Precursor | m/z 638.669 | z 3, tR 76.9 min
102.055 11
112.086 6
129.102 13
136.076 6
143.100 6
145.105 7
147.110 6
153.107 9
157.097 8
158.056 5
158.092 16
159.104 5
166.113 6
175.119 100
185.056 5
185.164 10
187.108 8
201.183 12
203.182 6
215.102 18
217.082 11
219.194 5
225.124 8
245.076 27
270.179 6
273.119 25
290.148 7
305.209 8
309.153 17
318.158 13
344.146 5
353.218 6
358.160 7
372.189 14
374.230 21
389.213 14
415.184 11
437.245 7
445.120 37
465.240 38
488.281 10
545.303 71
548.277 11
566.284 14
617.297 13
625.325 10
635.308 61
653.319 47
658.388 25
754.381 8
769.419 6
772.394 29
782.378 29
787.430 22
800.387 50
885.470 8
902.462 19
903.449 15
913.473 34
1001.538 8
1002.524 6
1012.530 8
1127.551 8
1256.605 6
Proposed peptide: (itraq8)-C(cam)TSFLVDELGVVDR
Confidence: high, 99%
Chemical formula: C76[13C]7H136N21[15N]O27S
Calculated monoisotopic mass: 1912.9871 Da
Bond coverage: 13 of 13
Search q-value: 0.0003
Source protein: Mitofusin-2 (Mfn2, Q8R500)
Protein positions: 281-294
Measured neutral mass: 1912.985 Da
Residues the ladder does not order: none
Annotation: 102.055 = imm(E), 112.086 = imm(R-NH3), 129.102 = int. GV-CO, 157.097 = int. GV, 158.092 = y1-NH3, 175.119 = y1, 187.108 = int. VD-CO, 215.102 = int. VD, 217.082 = int. DE-CO, 245.076 = int. DE, 270.179 = int. LGV, 273.119 = y2-NH3, 290.148 = y2, 305.209 = tag ion, 344.146 = int. VDE, 358.160 = int. DEL, 372.189 = y3-NH3, 389.213 = y3, 415.184 = int. DELG, 437.245 = a1, 465.240 = b1, 488.281 = y4, 545.303 = y5, 548.277 = b2-H2O, 566.284 = b2, 625.325 = a3, 635.308 = b3-H2O, 653.319 = b3, 658.388 = y6, 769.419 = y7-H2O, 772.394 = a4, 782.378 = b4-H2O, 787.430 = y7, 800.387 = b4, 885.470 = a5, 902.462 = y8, 913.473 = b5, 1001.538 = y9, 1012.530 = b6, 1127.551 = b7, 1256.605 = b8

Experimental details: The sample comes from Rattus rattus. Recorded for this sample: material: INS-1E insulinoma cells; strain: INS-1E. Digestion was done with trypsin. Acquisition details: instrument LTQ Orbitrap Velos, fragmentation HCD.